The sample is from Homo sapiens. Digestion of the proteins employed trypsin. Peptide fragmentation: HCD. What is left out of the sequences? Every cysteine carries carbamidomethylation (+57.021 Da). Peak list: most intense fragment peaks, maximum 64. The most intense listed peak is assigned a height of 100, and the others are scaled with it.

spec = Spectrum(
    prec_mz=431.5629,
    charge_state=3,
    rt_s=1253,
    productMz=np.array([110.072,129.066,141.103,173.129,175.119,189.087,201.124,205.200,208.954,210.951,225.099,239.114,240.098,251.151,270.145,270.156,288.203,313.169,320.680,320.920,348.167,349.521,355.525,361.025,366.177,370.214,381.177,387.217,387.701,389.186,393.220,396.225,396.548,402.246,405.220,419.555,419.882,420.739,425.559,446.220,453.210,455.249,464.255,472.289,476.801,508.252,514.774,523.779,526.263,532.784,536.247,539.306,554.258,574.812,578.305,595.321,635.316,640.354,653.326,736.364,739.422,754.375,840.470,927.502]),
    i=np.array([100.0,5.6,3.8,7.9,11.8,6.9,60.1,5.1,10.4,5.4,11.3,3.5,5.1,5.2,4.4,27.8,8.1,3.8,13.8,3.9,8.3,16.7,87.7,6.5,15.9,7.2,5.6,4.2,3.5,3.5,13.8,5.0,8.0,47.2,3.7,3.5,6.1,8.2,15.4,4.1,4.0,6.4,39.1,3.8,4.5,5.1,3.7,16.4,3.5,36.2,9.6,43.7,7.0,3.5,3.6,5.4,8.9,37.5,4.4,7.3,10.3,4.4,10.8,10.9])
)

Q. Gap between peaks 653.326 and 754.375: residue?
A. The gap amounts to 101.049; the matching residue is threonine (T) at residue mass 101.048.

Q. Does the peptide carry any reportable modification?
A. No modifications to list.

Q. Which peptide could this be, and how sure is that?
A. DLHSTVTHNIR - 99%

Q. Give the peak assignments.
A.
110.07  imm(H)
175.12  y1
189.09  internal ST
201.12  a2
225.10  internal HS
239.11  internal TH
251.15  internal LH
270.16  y4(2+)
288.20  y2
320.68  y5(2+)
348.17  b3-H2O
355.53  y9(3+)
366.18  b3
370.21  y6(2+)
393.22  y10(3+)
402.25  y3
420.74  y7(2+)
425.56  prec-H2O(3+)
446.22  b8(2+)
453.21  b4
455.25  y8-H2O(2+)
464.26  y8(2+)
523.78  y9-H2O(2+)
526.26  a5
532.78  y9(2+)
536.25  b5-H2O
539.31  y4
554.26  b5
635.32  b6-H2O
640.35  y5
653.33  b6
736.36  b7-H2O
739.42  y6
754.38  b7
840.47  y7
927.50  y8